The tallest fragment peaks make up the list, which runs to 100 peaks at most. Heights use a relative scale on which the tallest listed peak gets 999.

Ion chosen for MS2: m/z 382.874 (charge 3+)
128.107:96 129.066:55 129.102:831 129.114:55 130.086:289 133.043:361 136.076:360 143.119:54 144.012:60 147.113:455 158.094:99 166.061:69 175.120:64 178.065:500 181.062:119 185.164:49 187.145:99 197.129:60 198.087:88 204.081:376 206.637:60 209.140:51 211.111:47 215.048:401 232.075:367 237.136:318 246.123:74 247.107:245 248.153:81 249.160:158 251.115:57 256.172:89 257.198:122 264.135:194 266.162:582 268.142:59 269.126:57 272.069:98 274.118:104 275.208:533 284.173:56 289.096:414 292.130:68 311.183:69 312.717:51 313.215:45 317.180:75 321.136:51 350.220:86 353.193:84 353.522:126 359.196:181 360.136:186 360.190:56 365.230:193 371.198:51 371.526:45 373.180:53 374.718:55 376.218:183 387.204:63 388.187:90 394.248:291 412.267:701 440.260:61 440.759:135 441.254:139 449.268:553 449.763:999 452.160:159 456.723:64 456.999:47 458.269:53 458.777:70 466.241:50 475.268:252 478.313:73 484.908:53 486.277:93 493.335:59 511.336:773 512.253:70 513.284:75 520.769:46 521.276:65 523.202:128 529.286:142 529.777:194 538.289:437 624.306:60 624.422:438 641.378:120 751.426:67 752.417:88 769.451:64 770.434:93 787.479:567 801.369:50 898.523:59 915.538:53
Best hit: AC[Carbamidomethyl]QYIVHKK (prob. 99%)
Modified residues: carbamidomethylation on C2 | Chemical formula: C51H83N15O13S | Calculated monoisotopic mass: 1145.6015 Da | Matched intensity: 64% | Bonds covered: 8 of 8 | Residues whose order the peaks leave open: none
Assignments:
| m/z | ion |
|---|---|
| 129.102 | y1-H2O |
| 130.086 | y1-NH3 |
| 133.043 | imm C(cam) |
| 136.076 | imm Y |
| 147.113 | y1 |
| 204.081 | a2 |
| 206.637 | y3(2+) |
| 209.140 | VH-CO internal |
| 232.075 | b2 |
| 237.136 | VH internal |
| 256.172 | y4(2+) |
| 257.198 | y2-H2O |
| 264.135 | QY-CO internal |
| 266.162 | HK internal |
| 275.208 | y2 |
| 289.096 | C[Carbamidomethyl]Q internal |
| 292.130 | QY internal |
| 312.717 | y5(2+) |
| 350.220 | IVH internal |
| 359.196 | y8(3+) |
| 360.136 | b3 |
| 365.230 | VHK internal |
| 394.248 | y6(2+) |
| 412.267 | y3 |
| 449.763 | y7-NH3(2+) |
| 452.160 | C[Carbamidomethyl]QY internal |
| 458.269 | y7(2+) |
| 478.313 | IVHK internal |
| 511.336 | y4 |
| 513.284 | YIVH internal |
| 523.202 | b4 |
| 529.777 | y8-NH3(2+) |
| 538.289 | y8(2+) |
| 624.422 | y5 |
| 787.479 | y6 |
| 898.523 | y7-NH3 |
| 915.538 | y7 |

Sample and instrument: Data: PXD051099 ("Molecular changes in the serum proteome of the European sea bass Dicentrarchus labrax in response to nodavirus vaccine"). organism=Dicentrarchus labrax. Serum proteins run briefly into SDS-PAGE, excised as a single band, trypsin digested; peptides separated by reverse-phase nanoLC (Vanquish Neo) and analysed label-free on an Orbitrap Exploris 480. Digestion: trypsin. The experiment used Orbitrap Exploris 480 as its mass spectrometer.